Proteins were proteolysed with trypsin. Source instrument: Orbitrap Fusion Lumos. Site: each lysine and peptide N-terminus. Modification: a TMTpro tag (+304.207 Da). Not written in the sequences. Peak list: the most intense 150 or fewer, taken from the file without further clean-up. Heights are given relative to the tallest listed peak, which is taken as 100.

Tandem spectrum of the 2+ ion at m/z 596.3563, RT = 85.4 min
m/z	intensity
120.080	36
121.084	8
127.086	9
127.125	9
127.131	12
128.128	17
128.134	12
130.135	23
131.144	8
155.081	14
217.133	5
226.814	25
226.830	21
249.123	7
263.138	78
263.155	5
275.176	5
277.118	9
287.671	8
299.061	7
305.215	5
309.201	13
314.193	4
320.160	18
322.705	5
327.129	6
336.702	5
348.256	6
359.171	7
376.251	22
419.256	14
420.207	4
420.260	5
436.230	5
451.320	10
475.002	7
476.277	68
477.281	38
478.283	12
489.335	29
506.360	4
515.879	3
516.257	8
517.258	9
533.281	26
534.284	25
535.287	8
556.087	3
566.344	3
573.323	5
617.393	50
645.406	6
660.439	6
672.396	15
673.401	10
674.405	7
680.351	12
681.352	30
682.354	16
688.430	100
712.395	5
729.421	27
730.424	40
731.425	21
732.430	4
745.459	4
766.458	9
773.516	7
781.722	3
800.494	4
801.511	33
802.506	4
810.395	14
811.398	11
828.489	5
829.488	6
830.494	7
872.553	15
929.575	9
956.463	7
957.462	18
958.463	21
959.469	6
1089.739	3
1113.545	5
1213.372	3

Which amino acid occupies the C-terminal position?
Phenylalanine, symbol F.

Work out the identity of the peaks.
120.080: immonium F | 121.084: immonium F isotope | 127.086: GP-CO internal | 127.125: reporter | 127.131: reporter | 128.128: reporter | 128.134: reporter | 130.135: reporter | 131.144: reporter | 155.081: GP internal | 263.138: y2 | 305.215: tag ion | 320.160: y3 | 348.256: a1 | 376.251: b1 | 489.335: b2 | 617.393: b3 | 660.439: a4 | 688.430: b4 | 773.516: a5 | 801.511: b5 | 872.553: b6 | 929.575: b7

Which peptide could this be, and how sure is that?
ALQAIAGPF [99%]

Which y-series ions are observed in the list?
y2 and y3.

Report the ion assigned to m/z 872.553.
Assignment for m/z 872.553: b6, i.e. the first 6 residues (ALQAIA), charge 1+.

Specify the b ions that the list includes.
b1, b2, b3, b4, b5, b6 and b7.